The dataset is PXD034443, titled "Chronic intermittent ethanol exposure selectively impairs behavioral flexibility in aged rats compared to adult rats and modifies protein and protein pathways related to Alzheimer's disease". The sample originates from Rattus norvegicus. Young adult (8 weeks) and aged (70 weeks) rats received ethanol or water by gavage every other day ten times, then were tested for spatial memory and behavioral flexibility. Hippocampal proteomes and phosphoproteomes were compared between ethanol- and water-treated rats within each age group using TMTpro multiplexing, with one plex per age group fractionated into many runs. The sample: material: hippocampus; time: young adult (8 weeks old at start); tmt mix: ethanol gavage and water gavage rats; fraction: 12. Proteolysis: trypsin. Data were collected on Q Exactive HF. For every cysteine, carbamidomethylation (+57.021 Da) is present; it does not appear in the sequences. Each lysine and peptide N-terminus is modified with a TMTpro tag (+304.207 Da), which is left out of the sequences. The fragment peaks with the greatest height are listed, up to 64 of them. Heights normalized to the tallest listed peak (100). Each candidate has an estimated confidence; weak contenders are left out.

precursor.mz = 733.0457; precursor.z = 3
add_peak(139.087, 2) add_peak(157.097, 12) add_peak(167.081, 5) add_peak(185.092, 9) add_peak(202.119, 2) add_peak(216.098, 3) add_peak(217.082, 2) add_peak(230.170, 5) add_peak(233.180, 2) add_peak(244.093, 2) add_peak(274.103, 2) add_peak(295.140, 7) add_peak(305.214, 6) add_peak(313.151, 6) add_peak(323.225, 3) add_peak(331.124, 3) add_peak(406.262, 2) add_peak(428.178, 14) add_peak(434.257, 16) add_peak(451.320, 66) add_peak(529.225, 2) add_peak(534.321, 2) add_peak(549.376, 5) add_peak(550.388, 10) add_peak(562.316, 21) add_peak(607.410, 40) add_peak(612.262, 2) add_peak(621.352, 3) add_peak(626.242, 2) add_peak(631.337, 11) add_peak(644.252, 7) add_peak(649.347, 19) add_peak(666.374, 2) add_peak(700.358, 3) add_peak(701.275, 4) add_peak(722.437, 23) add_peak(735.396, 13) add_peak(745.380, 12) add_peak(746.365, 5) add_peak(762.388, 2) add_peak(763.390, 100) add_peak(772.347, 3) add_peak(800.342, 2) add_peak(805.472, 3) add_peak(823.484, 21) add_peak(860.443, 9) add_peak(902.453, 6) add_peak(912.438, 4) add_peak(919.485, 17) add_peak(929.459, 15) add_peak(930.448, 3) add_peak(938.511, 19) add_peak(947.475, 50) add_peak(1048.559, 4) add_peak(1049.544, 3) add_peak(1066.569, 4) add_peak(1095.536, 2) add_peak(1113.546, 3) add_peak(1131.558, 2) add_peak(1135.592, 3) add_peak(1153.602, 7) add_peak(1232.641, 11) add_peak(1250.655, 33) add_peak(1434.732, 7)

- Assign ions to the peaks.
    451.320 y1
  550.388 y2
  607.410 y3
  722.437 y4
  823.484 y5
  938.511 y6
  1066.569 y7
  1153.602 y8
  1250.655 y9
  1434.732 y11
  434.257 b1
  562.316 b2
  649.347 b3
  763.390 b4
  860.443 b5
  947.475 b6
  1131.558 b8
  805.472 y5-H2O
  1048.559 y7-H2O
  1049.544 y7-NH3
  1135.592 y8-H2O
  1232.641 y9-H2O
  631.337 b3-H2O
  745.380 b4-H2O
  746.365 b4-NH3
  929.459 b6-H2O
  930.448 b6-NH3
  1113.546 b8-H2O
  406.262 a1
  534.321 a2
  621.352 a3
  735.396 a4
  919.485 a6
  157.097 internal-GV
  167.081 internal-PS-H2O
  185.092 internal-PS
  216.098 internal-QS
  217.082 internal-DT
  244.093 internal-QD
  274.103 internal-TDG
  295.140 internal-PSQ-H2O
  313.151 internal-PSQ
  331.124 internal-SQD
  428.178 internal-PSQD
  529.225 internal-PSQDT
  612.262 internal-PSPSQD
  644.252 internal-PSQDTD
  305.214 cleaved tag

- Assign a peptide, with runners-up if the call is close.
  EQSNPSPSQDTDGVK
Reliability: 0.99
Other contenders: none found

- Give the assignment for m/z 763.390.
  Peak m/z 763.390 -> b4: the first 4 residues (EQSN), charge 1+.

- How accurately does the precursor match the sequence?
  Since the calculated m/z is 733.0458, the error works out to -0.1 ppm.

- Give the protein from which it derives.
  Signal-induced proliferation-associated 1 like 3 (Sipa1l3, F1LYG2), residues 89 to 103.

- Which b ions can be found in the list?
  b1, b2, b3, b4, b5, b6 and b8.